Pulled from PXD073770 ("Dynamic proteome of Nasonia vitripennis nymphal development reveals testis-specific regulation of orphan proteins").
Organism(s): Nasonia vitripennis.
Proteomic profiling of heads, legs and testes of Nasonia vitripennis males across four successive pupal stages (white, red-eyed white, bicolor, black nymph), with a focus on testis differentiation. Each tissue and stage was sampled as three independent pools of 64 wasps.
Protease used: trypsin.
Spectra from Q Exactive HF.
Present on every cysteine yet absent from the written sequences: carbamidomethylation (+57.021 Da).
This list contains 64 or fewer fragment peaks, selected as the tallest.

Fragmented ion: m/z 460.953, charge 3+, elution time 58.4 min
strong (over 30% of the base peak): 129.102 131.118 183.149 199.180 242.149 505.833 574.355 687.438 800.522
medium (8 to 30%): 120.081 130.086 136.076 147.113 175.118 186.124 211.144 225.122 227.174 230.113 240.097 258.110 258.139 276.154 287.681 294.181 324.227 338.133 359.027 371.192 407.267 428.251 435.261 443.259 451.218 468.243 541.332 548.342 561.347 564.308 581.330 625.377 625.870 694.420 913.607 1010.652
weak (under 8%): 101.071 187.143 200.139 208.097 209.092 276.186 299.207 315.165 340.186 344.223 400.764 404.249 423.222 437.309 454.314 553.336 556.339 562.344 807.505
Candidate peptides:
#1 LQEPILLLGKEK (confidence 99%)
Elemental formula: C64H113N15O18
Theoretical neutral mass: 1379.8388 Da
Neutral mass: 1379.837 Da
Order not shown by the fragments: L1-Q2, L8-G9
Assignments: y5 574.355 | y6 687.438 | b2 242.149 | y7 800.522 | y1-H2O 129.102 | y9++ 505.833 | PI-CO internal 183.149 | IL-CO internal 199.180 | y9 1010.652 | y10-H2O++ 561.347 | y1 147.113 | b5 581.330 | GK internal 186.124 | b3 371.192 | PI internal 211.144 | b2-NH3 225.122 | y11-NH3++ 625.870 | QE internal 258.110 | b4-NH3 451.218 | y2 276.154 | y1-NH3 130.086 | IL internal 227.174 | b5-NH3 564.308 | LGKE internal 428.251 | y8 913.607 | QE-CO internal 230.113 | QE-H2O internal 240.097 | PIL internal 324.227 | b4 468.243 | y11-H2O++ 625.377 | y5++ 287.681 | y4-H2O 443.259 | EPI internal 340.186 | LGK internal 299.207 | a5 553.336 | PILL internal 437.309 | imm. Q 101.071 | y3 404.249 | GKE internal 315.165 | y5-H2O 556.339 | y6++ 344.223 | y7++ 400.764